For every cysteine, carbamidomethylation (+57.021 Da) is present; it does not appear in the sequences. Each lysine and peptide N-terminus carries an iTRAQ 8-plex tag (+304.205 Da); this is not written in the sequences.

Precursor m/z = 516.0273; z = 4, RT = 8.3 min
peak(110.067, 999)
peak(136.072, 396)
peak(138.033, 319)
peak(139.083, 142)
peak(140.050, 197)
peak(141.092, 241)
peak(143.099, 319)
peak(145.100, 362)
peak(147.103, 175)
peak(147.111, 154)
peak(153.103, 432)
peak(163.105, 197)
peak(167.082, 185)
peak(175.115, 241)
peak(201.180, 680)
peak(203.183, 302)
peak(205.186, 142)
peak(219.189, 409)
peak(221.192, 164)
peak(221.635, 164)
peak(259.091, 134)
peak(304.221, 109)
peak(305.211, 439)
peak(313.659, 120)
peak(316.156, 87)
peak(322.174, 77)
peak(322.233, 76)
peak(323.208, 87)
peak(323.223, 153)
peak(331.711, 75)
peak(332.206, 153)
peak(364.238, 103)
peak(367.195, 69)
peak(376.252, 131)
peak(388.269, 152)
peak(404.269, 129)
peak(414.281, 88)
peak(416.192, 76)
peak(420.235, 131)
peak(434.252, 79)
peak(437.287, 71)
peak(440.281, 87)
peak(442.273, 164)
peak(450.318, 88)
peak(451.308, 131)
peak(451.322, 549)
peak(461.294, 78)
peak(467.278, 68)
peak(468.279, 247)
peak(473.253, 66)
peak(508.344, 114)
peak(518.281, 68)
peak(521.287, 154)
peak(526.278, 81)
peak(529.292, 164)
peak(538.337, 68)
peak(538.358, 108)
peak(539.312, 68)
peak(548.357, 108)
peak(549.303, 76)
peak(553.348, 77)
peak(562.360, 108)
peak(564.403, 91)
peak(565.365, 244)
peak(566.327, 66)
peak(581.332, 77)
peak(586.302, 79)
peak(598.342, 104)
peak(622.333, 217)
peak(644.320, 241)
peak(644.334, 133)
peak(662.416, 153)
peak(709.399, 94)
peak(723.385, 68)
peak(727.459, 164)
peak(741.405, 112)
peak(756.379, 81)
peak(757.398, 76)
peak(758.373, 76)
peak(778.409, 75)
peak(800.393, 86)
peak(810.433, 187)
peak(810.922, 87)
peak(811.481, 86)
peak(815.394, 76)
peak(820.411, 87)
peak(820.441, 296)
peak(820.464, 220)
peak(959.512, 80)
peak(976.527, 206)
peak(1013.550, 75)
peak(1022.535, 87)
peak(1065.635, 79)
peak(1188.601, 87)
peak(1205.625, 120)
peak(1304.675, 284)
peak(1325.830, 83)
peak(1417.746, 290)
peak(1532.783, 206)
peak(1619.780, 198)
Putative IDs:
1) HSDLVNDRPTTAQFR (99%)
Modified residues: only the fixed ones | Elemental formula: C81[13C]7H141N28[15N]O28 | Monoisotopic mass: 2060.0706 Da | Error: +4.6 ppm | Matched intensity: 20% | Cleavages seen: 10 of 14
Explained peaks: 521.29 [y4]; 622.33 [y5]; 723.39 [y6]; 820.44 [y7]; 976.53 [y8]; 1205.63 [y10]; 1304.68 [y11]; 1417.75 [y12]; 473.25 [y12^3]; 1532.78 [y13]; 442.27 [b1]; 644.33 [b3]; 959.51 [y8-NH3]; 644.32 [y11-NH3^2]; 758.37 [y13-NH3^2]; 313.66 [b3-H2O^2]; 414.28 [a1]; 305.21 [tag ion]

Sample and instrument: The specimen is from Arachis hypogaea. Sample details: run type: fraction series; material: shell; extract: high-pH reversed-phase peptide fraction; itraq channels: mixed treatment conditions. Protease used: trypsin. Run on TripleTOF 5600.